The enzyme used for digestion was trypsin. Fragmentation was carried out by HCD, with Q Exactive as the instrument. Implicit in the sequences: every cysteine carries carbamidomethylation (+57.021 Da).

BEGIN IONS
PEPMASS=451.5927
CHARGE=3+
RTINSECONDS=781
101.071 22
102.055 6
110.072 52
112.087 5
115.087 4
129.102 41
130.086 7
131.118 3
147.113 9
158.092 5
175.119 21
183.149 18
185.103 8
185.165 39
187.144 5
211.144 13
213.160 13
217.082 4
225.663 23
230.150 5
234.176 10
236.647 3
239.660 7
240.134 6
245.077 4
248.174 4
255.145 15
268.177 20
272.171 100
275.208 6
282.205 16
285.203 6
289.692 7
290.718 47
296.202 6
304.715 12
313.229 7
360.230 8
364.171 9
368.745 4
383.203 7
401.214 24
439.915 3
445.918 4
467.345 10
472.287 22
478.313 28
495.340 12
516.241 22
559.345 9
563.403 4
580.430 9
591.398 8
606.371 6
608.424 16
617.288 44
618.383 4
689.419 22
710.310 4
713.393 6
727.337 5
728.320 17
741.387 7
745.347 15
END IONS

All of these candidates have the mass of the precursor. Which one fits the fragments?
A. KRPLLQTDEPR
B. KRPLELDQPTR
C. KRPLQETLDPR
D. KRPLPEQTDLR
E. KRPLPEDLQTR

Option A.

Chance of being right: 0.99
Peak assignments:
* 101.07 = Imm-Q
* 102.06 = Imm-E
* 112.09 = Imm-R-NH3
* 158.09 = y1-NH3
* 175.12 = y1
* 183.15 = int PL-CO
* 211.14 = int PL
* 217.08 = int TD
* 239.66 = b4-NH3(2+)
* 245.08 = int DE
* 248.17 = b4(2+)
* 255.15 = y2-NH3
* 268.18 = b2-NH3
* 272.17 = y2
* 285.20 = b2
* 296.20 = b5-NH3(2+)
* 304.72 = b5(2+)
* 360.23 = b6-NH3(2+)
* 364.17 = y6-H2O(2+)
* 368.75 = b6(2+)
* 383.20 = y3-H2O
* 401.21 = y3
* 445.92 = precursor-NH3(3+)
* 467.35 = a4
* 478.31 = b4-NH3
* 495.34 = b4
* 516.24 = y4
* 580.43 = a5
* 591.40 = b5-NH3
* 608.42 = b5
* 617.29 = y5
* 727.34 = y6-H2O
* 728.32 = y6-NH3
* 745.35 = y6